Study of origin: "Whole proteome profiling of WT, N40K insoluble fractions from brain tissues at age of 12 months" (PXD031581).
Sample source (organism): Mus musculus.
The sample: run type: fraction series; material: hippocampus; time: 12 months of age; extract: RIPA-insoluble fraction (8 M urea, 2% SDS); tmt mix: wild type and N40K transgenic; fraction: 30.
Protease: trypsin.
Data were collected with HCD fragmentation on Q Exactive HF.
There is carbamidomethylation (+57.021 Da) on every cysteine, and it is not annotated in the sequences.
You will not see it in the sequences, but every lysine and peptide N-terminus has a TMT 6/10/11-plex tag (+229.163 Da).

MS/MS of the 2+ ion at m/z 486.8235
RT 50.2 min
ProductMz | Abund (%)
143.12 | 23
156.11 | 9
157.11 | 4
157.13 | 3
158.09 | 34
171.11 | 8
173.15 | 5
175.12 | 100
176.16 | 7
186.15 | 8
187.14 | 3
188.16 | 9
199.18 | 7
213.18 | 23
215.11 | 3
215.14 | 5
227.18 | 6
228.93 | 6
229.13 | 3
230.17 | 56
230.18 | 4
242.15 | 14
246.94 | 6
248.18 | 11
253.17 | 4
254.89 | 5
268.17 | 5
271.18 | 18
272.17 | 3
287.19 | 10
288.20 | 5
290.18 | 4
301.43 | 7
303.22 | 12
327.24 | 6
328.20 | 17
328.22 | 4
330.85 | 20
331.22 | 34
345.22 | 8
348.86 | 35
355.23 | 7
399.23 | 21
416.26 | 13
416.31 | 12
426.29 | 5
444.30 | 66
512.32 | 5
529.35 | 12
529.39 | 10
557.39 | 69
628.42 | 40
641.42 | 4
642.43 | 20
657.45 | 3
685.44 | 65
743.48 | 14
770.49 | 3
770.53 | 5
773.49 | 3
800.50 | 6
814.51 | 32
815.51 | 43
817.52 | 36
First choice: TLLAGIR - 99%
Mods: only the fixed ones
Monoisotopic mass: 971.6331 Da
Precursor mass error: -0.6 ppm
Share of listed intensity explained: 66%
Backbone bonds with an ion: 6 of 6
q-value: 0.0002
Neutral mass: 971.632 Da
Stretches of unproven order: none
Annotation:
143.12 → int GI-CO
157.11 → y1-H2O
158.09 → y1-NH3
171.11 → int GI
175.12 → y1
199.18 → int LL-CO
227.18 → int LL
230.17 → cleaved tag
242.15 → int LAG
271.18 → y2-NH3
288.20 → y2
303.22 → a1
328.20 → y3-NH3
331.22 → b1
345.22 → y3
355.23 → int LLAG
399.23 → y4-NH3
416.26 → y4
416.31 → a2
426.29 → b2-H2O
444.30 → b2
512.32 → y5-NH3
529.35 → y5
529.39 → a3
557.39 → b3
628.42 → b4
642.43 → y6
657.45 → a5
685.44 → b5